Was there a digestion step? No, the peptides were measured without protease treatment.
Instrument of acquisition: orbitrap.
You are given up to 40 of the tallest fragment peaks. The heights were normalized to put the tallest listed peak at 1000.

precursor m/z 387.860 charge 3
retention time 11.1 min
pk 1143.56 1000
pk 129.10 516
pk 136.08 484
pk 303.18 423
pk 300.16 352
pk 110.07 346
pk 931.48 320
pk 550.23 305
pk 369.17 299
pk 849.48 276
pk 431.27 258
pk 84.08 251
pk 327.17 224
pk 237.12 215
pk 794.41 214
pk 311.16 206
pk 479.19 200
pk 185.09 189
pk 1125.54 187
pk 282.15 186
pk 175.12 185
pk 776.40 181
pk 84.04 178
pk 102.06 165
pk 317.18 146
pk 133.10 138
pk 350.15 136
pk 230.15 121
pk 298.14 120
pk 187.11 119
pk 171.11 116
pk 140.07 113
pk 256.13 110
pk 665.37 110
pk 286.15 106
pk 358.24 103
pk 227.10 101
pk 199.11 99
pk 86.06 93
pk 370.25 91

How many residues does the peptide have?
The peptide is 9 residues long.

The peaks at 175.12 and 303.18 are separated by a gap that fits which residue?
The interval measures 128.06 and matches glutamine (Q), residue mass 128.06.

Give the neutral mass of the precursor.
By the relation M = (m/z − 1.00728) × 3, M is 1160.558 Da.

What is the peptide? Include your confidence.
{"ETHEAYKQR": "secure"}

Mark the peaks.
84.04 [imm E-18] | 84.08 [imm K-17] | 102.06 [a1] | 110.07 [imm H] | 136.08 [imm Y] | 175.12 [y1] | 286.15 [y2-17] | 303.18 [y2] | 311.16 [y7^3] | 350.15 [b3-18] | 431.27 [y3] | 479.19 [b4-18] | 550.23 [b5-18] | 665.37 [y5] | 776.40 [y6-18] | 794.41 [y6] | 931.48 [y7]